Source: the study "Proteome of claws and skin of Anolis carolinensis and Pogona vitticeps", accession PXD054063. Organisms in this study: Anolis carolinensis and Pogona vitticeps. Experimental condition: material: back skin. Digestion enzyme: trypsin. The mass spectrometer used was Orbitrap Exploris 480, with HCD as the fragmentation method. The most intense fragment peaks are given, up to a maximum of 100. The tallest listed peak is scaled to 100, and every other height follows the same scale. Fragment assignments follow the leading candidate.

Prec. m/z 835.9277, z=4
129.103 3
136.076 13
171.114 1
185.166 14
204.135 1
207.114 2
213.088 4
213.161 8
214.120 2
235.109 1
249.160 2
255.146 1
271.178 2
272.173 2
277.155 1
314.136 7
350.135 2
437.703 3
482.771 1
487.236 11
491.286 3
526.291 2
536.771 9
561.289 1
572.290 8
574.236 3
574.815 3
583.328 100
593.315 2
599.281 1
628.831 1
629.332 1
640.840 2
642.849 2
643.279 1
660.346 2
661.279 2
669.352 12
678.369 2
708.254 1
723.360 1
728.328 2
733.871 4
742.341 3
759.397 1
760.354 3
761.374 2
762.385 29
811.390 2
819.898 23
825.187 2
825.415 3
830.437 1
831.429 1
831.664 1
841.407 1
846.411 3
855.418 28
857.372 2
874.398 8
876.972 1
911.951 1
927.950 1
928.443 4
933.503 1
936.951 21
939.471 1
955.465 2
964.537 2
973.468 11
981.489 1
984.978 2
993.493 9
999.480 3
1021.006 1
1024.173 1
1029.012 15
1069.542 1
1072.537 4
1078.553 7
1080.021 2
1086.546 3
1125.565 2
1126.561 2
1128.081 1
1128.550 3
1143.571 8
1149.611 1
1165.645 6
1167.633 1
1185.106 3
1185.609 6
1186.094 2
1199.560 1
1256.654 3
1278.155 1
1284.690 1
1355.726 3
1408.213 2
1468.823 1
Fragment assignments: y2 (272.173); y9++ (491.286); y11 (1165.645); y11++ (583.328); y12++ (640.840); y13++ (669.352); y14++ (733.871); y15++ (762.385); y16++ (819.898); y17++ (855.418); y18++ (936.951); y19++ (993.493); y20++ (1029.012); y21++ (1078.553); y22++ (1128.081); y23++ (1185.106); y25++ (1278.155); y27++ (1408.213); b2 (213.161); b5 (526.291); b10 (1086.546); b12 (1284.690); b13 (1355.726); b14 (1468.823); y2-NH3 (255.146); y9-NH3 (964.537); y9-NH3++ (482.771); y11-NH3++ (574.815); y13-H2O++ (660.346); y16-NH3++ (811.390); y17-H2O++ (846.411); y18-H2O++ (927.950); y18-NH3++ (928.443); y19-NH3++ (984.978); y21-H2O++ (1069.542); a2 (185.166); precursor-H2O++++ (831.429); internal-VA (171.114); internal-YA-CO (207.114); internal-PD (213.088); internal-VN (214.120); internal-YA (235.109); internal-LY-CO (249.160); internal-LY (277.155); internal-PDT (314.136); internal-YAD (350.135); Imm-Y (136.076); y23++ isotope (1185.609)
Possible sequences: {"LVPDTPYSVNVVALYADGEGDPSPGQGRTLPR": 0.99}
PTMs: none | Calculated mass: 3339.6735 Da | Mass error: +2.4 ppm | Share of listed intensity explained: 72% | Backbone bonds with an ion: 18 of 31 | Protein: Collagen alpha-1(XII) chain isoform X1 (COL12A1, A0ABM5GDJ7) | Organism: Pogona vitticeps | Precursor neutral mass: 3339.682 Da | Order not fixed by the main ion series: L1-V2, P3-T5, P6-Y7, S8-V9, P22-S23, P24-L30, P31-R32